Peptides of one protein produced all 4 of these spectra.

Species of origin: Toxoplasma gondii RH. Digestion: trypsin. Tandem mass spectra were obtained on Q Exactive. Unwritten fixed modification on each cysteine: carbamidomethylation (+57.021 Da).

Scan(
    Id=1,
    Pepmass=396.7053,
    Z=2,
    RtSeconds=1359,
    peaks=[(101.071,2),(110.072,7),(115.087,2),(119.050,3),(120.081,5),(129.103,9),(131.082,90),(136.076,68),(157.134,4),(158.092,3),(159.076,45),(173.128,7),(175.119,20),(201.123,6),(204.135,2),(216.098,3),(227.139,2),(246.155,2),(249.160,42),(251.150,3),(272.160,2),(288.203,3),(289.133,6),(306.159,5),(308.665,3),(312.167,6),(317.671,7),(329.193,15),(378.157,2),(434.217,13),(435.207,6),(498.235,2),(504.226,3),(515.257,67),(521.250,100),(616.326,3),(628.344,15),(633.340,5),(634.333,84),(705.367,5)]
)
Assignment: SALSQMR - 99%
Interpreted peaks:
imm(Q): 101.071
a2: 131.082
y1-NH3: 158.092
b2: 159.076
int. LS-CO: 173.128
y1: 175.119
int. LS: 201.123
int. SQ: 216.098
b3: 272.160
y2-NH3: 289.133
y2: 306.159
y5-H2O++: 308.665
y5++: 317.671
y3: 434.217
y4-NH3: 504.226
y4: 521.250
y5-H2O: 616.326
y5: 634.333
y6: 705.367

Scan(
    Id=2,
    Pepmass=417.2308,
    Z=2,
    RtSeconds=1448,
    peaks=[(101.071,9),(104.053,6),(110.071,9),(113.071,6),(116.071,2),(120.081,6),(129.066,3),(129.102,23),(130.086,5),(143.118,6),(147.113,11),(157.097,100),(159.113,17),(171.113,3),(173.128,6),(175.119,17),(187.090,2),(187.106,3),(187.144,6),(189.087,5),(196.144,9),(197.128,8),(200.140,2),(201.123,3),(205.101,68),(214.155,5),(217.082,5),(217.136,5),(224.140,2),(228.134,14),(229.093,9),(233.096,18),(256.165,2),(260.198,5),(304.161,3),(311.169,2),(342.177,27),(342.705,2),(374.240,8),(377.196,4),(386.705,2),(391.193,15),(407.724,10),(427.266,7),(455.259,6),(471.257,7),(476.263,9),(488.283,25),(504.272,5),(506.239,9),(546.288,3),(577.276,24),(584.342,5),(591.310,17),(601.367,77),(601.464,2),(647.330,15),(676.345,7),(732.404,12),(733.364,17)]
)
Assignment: TMINNIK - 99%
Interpreted peaks:
imm(M): 104.053
y1-H2O: 129.102
y1-NH3: 130.086
y1: 147.113
a2: 205.101
b2: 233.096
y2: 260.198
int. INN: 342.177
y3: 374.240
int. INNI: 455.259
y4-NH3: 471.257
y4: 488.283
y5-NH3: 584.342
y5: 601.367
y6: 732.404
Probable co-eluting peptide: VGVAEAMR (2+), giving b2 157.097, y1 175.119, b3 256.165, y3 377.196, y4 506.239, y5 577.276, y6 676.345, y7 733.364

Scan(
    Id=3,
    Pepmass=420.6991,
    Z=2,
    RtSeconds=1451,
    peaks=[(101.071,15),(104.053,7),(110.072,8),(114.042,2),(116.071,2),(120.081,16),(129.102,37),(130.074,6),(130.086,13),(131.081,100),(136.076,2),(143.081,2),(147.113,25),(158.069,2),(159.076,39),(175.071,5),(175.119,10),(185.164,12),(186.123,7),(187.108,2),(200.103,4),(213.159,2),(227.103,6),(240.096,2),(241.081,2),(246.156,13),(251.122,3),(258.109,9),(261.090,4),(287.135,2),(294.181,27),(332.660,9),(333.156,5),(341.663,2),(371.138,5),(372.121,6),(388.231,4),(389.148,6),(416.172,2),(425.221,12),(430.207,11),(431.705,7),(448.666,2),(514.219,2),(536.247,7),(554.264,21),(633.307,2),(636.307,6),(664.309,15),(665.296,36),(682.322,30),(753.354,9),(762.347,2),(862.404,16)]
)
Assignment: SAQEMFK - 99%
Interpreted peaks:
imm(Q): 101.071
imm(M): 104.053
imm(F): 120.081
y1-H2O: 129.102
y1-NH3: 130.086
a2: 131.081
y1: 147.113
b2: 159.076
int. AQ: 200.103
int. QE-H2O: 240.096
int. QE: 258.109
int. EM: 261.090
b3: 287.135
y2: 294.181
y5-H2O++: 332.660
y5++: 341.663
int. QEM-H2O: 371.138
int. QEM: 389.148
y3: 425.221
y4-H2O: 536.247
y4: 554.264
y5-H2O: 664.309
y5-NH3: 665.296
y5: 682.322
y6: 753.354

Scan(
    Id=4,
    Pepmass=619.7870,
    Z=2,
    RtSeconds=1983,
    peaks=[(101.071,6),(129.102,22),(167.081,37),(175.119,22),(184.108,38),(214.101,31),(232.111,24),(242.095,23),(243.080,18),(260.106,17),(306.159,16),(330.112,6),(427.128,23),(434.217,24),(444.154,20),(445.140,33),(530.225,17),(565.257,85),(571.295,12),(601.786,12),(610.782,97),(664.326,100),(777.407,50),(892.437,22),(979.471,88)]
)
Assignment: QMSDIVMQMR - 99%
Interpreted peaks:
a1: 101.071
y1: 175.119
a2: 232.111
b2-H2O: 242.095
b2-NH3: 243.080
b2: 260.106
y2: 306.159
b3-NH3: 330.112
y3: 434.217
b4-H2O: 444.154
b4-NH3: 445.140
y4: 565.257
prec-H2O++: 610.782
y5: 664.326
y6: 777.407
y7: 892.437
y8: 979.471

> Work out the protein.
Rhoptry neck protein RON3 (BN1205_064400, V4YW47).